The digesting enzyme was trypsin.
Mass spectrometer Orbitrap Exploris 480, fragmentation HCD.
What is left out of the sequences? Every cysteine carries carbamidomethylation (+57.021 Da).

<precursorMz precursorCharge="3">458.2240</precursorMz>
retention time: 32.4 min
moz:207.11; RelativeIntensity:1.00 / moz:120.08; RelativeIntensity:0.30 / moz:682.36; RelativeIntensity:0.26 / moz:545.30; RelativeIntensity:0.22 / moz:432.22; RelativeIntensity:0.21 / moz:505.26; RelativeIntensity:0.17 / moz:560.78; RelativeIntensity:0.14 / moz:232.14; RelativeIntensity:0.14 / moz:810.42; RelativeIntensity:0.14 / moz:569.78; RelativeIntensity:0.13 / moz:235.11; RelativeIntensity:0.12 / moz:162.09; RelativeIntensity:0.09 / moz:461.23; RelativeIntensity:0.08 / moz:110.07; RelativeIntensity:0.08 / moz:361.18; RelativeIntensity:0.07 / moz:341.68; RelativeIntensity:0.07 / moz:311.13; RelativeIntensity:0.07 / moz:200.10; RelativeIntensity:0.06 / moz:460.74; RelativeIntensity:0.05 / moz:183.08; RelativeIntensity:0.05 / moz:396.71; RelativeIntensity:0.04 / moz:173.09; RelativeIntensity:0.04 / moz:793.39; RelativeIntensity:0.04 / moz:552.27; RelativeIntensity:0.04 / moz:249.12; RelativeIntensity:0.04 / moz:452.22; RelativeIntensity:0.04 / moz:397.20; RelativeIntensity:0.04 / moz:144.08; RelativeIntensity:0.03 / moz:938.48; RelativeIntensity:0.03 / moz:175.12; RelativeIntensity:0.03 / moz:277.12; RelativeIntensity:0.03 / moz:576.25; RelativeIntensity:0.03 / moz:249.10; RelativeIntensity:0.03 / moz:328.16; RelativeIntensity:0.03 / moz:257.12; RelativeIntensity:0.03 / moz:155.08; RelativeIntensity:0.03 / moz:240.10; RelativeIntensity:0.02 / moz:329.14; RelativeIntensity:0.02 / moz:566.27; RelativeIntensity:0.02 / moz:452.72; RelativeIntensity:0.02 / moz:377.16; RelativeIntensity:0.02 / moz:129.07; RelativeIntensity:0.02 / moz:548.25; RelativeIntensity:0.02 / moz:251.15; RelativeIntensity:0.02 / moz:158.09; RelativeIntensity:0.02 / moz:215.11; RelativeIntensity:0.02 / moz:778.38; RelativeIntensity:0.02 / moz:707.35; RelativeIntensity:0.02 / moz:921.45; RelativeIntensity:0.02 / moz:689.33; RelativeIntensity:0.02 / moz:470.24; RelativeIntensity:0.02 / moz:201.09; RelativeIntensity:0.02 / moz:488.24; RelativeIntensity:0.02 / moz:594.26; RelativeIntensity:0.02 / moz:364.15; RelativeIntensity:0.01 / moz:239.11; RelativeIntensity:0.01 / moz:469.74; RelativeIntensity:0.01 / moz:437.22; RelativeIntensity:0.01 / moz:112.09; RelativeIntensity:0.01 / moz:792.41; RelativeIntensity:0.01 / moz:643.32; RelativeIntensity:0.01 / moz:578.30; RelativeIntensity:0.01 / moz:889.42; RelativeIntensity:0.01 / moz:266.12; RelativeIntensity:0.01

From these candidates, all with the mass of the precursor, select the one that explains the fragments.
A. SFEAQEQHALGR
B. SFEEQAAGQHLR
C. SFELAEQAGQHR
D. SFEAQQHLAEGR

It is D, SFEAQQHLAEGR.

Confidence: 99%
Assigned peaks:
imm. H 110.07
imm. R-NH3 112.09
imm. F 120.08
y1-NH3 158.09
internal EA-CO 173.09
y1 175.12
internal EA-H2O 183.08
internal AQ 200.10
internal EA 201.09
a2 207.11
y2-NH3 215.11
y2 232.14
b2 235.11
internal FE-CO 249.12
internal HL 251.15
internal QQ 257.12
internal QH 266.12
internal FE 277.12
internal EAQ-H2O 311.13
internal AQQ 328.16
internal EAQ 329.14
y6++ 341.68
y3 361.18
b3 364.15
y7-H2O++ 396.71
y7-NH3++ 397.20
y4 432.22
parent-H2O+++ 452.22
y8-H2O++ 460.74
y8-NH3++ 461.23
y8++ 469.74
y8++ M+1 470.24
y9++ 505.26
y5 545.30
y10-H2O++ 560.78
y10++ 569.78
y11++ 643.32
y6 682.36
y7-H2O 792.41
y7-NH3 793.39
y7 810.42
y8-NH3 921.45
y8 938.48